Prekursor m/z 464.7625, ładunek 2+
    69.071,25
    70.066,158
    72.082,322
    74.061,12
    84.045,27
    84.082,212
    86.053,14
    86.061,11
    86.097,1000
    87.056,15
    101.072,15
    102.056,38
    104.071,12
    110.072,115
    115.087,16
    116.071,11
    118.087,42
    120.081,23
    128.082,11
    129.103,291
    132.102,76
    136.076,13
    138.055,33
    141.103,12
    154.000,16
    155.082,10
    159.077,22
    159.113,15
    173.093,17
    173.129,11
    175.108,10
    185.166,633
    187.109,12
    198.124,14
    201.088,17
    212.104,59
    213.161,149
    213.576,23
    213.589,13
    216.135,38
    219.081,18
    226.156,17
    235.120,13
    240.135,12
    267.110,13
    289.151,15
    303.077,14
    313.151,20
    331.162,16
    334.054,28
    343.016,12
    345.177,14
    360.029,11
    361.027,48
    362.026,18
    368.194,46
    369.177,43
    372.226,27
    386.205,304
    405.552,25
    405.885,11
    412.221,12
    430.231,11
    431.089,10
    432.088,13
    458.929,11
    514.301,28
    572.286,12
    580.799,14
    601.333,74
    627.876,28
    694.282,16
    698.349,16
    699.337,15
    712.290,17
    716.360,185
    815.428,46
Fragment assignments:
mz,ion
118.087,y1 +V
175.108,y2 +G
289.151,y3 +N
386.205,y4 +P
514.301,y5 +K
601.333,y6 +S
716.360,y7 +D
815.428,y8 +V
213.161,b2 +IV
368.194,y4-H2O
369.177,y4-NH3
698.349,y7-H2O
699.337,y7-NH3
185.166,a2
198.124,internal SK-H2O
212.104,internal PN
216.135,internal SK
226.156,internal KP
313.151,internal DSK-H2O
331.162,internal DSK
430.231,internal VDSK
70.066,Imm-P
72.082,Imm-V
84.082,Imm-K-NH3
86.097,Imm-L/I
87.056,Imm-N
Possible sequences:
* IVDSKPNGV, probability 99%
Modifications: none | Explained intensity: 73% | Bonds covered: 8 of 8 | Source protein: HMG domain-containing protein 3 (HMGXB3, Q12766) | Protein positions: 1207-1215 | Precursor neutral mass: 927.510 Da | Residues the ladder does not order: none

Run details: Sample origin: Homo sapiens. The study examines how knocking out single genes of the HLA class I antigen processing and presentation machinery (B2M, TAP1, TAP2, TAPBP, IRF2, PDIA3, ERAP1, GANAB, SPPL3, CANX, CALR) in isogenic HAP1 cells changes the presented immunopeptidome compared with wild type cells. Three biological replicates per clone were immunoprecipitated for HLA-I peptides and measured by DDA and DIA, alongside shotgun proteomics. Recorded for this sample: strain: HAP1; material: cultured cells; extract: HLA class I immunopeptides (W6/32 immunoprecipitation). Sample preparation did not include digestion with a protease. Data were collected with HCD fragmentation on Q Exactive HF.